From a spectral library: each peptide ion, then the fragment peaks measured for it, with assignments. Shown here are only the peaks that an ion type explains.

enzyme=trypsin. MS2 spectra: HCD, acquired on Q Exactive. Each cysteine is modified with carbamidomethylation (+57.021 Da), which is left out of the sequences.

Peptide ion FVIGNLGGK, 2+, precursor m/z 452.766
120.081 100 imm. F
129.102 14 y1-18
130.086 5 y1-17
143.118 2 internal IG-28
147.113 7 y1
171.113 2 internal IG
172.072 2 internal GN
185.165 3 internal VI-28
186.124 2 y2-18
200.140 1 internal NL-28
204.134 5 y2
213.161 2 internal VI
219.149 45 a2
228.135 1 internal NL
247.144 9 b2
261.155 16 y3
285.156 9 internal IGN
342.179 2 internal GNLG
374.240 8 y4
398.243 2 internal IGNL
488.282 3 y5
528.281 1 y6-17
531.292 2 b5
545.303 18 y6
658.388 32 y7
757.456 3 y8
Confidence in the match: 0.99

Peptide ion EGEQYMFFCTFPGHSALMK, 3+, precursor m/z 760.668
120.081 100 imm. F
129.102 29 y1-18
130.087 22 y1-17
133.043 7 imm. C(cam)
136.076 28 imm. Y
147.113 25 y1
159.076 8 a2
169.061 27 b2-18
187.072 14 b2
240.098 25 internal EQ-18
251.121 20 internal MF-28
258.109 10 internal EQ
262.085 7 internal CT
267.116 11 internal YM-28
267.149 24 internal FF-28
278.153 12 y2
279.116 16 internal MF
292.138 7 internal PGH
295.111 16 internal YM
295.143 9 internal FF
298.103 27 b3-18
308.106 8 internal FC
315.130 13 internal GEQ
420.724 9 y8(2+)
426.159 23 b4-18
450.207 10 internal PGHSA
462.276 7 y4
549.312 10 y5
563.294 19 internal PGHSAL
589.226 22 b5-18
686.370 7 y6
698.335 7 y12(2+)
743.397 8 y7
840.439 85 y8
987.503 21 y9
1088.547 20 y10
1248.601 12 y11
Confidence in the match: 0.99